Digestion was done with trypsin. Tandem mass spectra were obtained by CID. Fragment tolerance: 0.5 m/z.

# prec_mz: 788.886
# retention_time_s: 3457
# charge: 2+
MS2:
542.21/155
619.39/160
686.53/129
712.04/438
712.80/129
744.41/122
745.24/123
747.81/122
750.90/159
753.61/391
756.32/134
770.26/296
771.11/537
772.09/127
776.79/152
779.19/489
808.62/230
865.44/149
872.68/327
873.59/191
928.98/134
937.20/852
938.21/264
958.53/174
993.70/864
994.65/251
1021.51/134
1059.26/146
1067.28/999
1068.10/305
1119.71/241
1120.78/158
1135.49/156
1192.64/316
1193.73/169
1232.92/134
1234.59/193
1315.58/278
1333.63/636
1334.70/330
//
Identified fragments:
619.39 → y(5)
1021.51 → y(9)
1135.49 → y(11) +GG
1192.64 → y(12) +G
753.61 → y(15)^2 +PSE
744.41 → b(9)
958.53 → b(11) +VD
1234.59 → b(13) +YL
1333.63 → b(14) +V
1315.58 → b(14)-H2O
1193.73 → y(12) 13C
1334.70 → b(14) 13C
Matches:
* APSEGGGGMVDYLVPK (prob. 99%)
Modified residues: none
Chemical formula: C69H109N17O23S
Theoretical neutral mass: 1575.7603 Da
Intensity explained: 27%
Cleavages seen: 8 of 15
Source protein: Arabinogalactan oligomer / maltooligosaccharide transport system permease protein (SAMN02745229_03144, A0A1M6BEH7)
Location: 43-58
Residues the ladder does not order: P2-E4, G8-M9, V10-D11, Y12-L13, P15-K16